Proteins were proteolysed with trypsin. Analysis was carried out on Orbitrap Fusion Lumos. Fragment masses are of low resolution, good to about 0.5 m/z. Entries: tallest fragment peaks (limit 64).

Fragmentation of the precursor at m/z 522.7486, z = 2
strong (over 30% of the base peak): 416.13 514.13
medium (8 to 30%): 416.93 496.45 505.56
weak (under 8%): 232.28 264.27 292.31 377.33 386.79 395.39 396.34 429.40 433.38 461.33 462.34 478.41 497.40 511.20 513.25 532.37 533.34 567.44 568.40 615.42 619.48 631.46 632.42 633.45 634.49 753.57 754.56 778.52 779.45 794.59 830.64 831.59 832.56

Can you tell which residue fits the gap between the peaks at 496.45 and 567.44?
It works out to 70.99, which fits alanine (A) (residue mass 71.04).

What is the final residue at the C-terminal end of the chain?
Arginine (R).

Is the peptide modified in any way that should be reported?
No modifications to list.

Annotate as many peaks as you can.
y_2 +GR at 232.28; y_3 +Y at 395.39; y_4 +T at 496.45; y_5 +A at 567.44; y_6 +W at 753.57; b_3-NH3 at 461.33; b_4-NH3 at 532.37; b_5-NH3 at 633.45; prec-H2O^2 at 514.13; y_3 M+1 at 396.34; b_3-NH3 M+1 at 462.34; y_4 M+1 at 497.40; b_4-NH3 M+1 at 533.34; y_5 M+1 at 568.40; b_5-NH3 M+1 at 634.49; y_6 M+1 at 754.56

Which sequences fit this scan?
QYWATYGR (prob. 0.99)